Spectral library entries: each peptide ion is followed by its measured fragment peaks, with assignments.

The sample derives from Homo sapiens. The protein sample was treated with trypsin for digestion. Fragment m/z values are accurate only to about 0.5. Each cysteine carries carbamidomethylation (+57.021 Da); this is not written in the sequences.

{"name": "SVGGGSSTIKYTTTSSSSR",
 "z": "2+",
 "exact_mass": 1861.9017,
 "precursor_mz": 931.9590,
 "ms2": {"159.14": [421, "a2"], "175.09": [137, "y1"], "187.14": [133, "b2"], "241.09": 58, "242.18": 56, "244.11": [83, "b3"], "259.16": 87, "328.15": 66, "340.19": [75, "b5-H2O"], "349.19": [71, "y3"], "372.21": 61, "399.19": 189, "410.20": 78, "411.28": 89, "427.20": [109, "b6-H2O"], "428.22": 62, "429.16": 86, "436.27": [84, "y4"], "445.27": [57, "b6"], "446.21": 98, "487.35": 77, "496.28": 76, "497.22": 58, "514.22": [78, "b7-H2O"], "523.26": [147, "y5"], "524.24": 88, "542.31": 91, "559.70": 59, "560.30": 55, "574.39": 102, "579.31": 116, "580.30": 83, "597.28": 200, "598.26": 68, "613.34": 68, "615.27": [154, "b8-H2O"], "616.37": [68, "b8-H2O+i"], "624.30": [181, "y6"], "625.20": [60, "y6+i"], "633.31": [60, "b8"], "684.40": 85, "692.28": 56, "700.46": 57, "702.39": 215, "710.47": 242, "725.39": [319, "y7"], "726.39": [93, "y7+i"], "728.41": [127, "b9-H2O"], "729.40": 60, "730.42": 77, "746.39": [61, "b9"], "753.33": [54, "y14²⁺"], "753.87": 65, "782.35": 152, "810.35": [104, "y16²⁺"], "810.71": 58, "811.13": 72, "815.47": 242, "821.32": 67, "826.44": [595, "y8"], "827.39": [227, "y8+i"], "830.00": [72, "y17-H2O²⁺"], "830.44": 96, "838.92": [696, "y17²⁺"], "839.42": 672, "840.03": 293, "888.61": [144, "y18²⁺"], "899.12": 58, "905.92": 58, "910.37": 73, "913.90": 107, "914.51": 427, "915.42": 179, "917.24": 66, "922.99": [315, "p-H2O²⁺"], "923.48": 386, "923.97": 213, "924.49": 58, "989.53": [1000, "y9"], "990.47": [509, "y9+i"], "991.25": 65, "991.61": 58, "1037.55": [122, "b11"], "1038.51": [83, "b11+i"], "1117.56": [926, "y10"], "1118.56": [561, "y10+i"], "1119.59": 164, "1138.58": [57, "b12"], "1230.65": [321, "y11"], "1231.61": [191, "y11+i"], "1232.60": 69, "1331.73": [200, "y12"], "1332.71": [152, "y12+i"], "1418.73": [169, "y13"], "1419.69": [103, "y13+i"], "1505.75": [60, "y14"], "1562.71": [56, "y15"], "1676.74": [143, "y17"], "1677.75": [153, "y17+i"], "1678.72": 59}}
ID confidence: high

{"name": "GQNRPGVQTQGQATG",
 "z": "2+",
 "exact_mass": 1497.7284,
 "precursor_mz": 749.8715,
 "ms2": {"129.13": 744, "173.10": 325, "177.09": [319, "y2"], "186.08": [423, "b2"], "199.20": 312, "225.11": 156, "227.16": 248, "230.11": 516, "240.10": 170, "248.06": [241, "y3"], "257.14": 347, "260.06": 362, "262.05": 277, "270.15": 232, "295.16": 223, "297.11": 245, "314.11": 175, "341.09": 217, "358.15": 328, "371.20": 273, "382.16": 161, "388.13": 218, "398.15": 198, "415.24": 277, "423.21": 470, "433.21": [199, "y5"], "456.25": [1000, "b4"], "457.23": [202, "b4+i"], "469.21": 207, "490.23": 458, "499.23": 213, "517.24": 750, "518.17": 161, "524.74": 154, "525.15": 162, "534.17": 176, "543.21": [155, "y6-H2O"], "551.23": 196, "553.27": [228, "b5"], "553.75": 196, "562.23": 271, "562.75": 250, "570.76": 232, "571.26": 203, "592.75": 161, "593.35": 350, "602.25": 444, "602.76": 230, "608.67": 162, "609.21": 167, "610.20": 167, "612.29": 192, "617.22": 245, "617.84": 233, "618.44": 157, "626.38": [698, "b12²⁺"], "627.23": 264, "628.29": 157, "630.29": 630, "631.33": 299, "636.32": 538, "637.24": 155, "644.23": [266, "y7-H2O"], "644.78": 153, "652.77": 200, "653.32": 465, "661.76": [470, "b13²⁺"], "662.28": [502, "y7"], "675.79": 288, "676.25": 221, "677.21": 167, "681.34": 452, "685.32": 350, "686.37": 260, "688.36": 183, "692.96": 175, "703.98": 288, "709.31": [635, "b7"], "710.37": [325, "b7+i"], "712.27": 214, "731.26": 184, "732.33": 453, "732.80": 195, "740.34": 427, "740.79": [582, "p-H2O²⁺"], "741.29": 575, "744.12": 197, "837.39": [715, "b8"], "838.25": [274, "b8+i"], "938.44": [393, "b9"], "939.46": [168, "b9+i"], "1038.51": [293, "a10"], "1066.49": [673, "b10"], "1067.47": 624, "1075.54": 217, "1123.51": [313, "b11"], "1124.51": [171, "b11+i"], "1223.70": 186, "1251.64": [422, "b12"], "1252.61": [199, "b12+i"]}}
ID confidence: high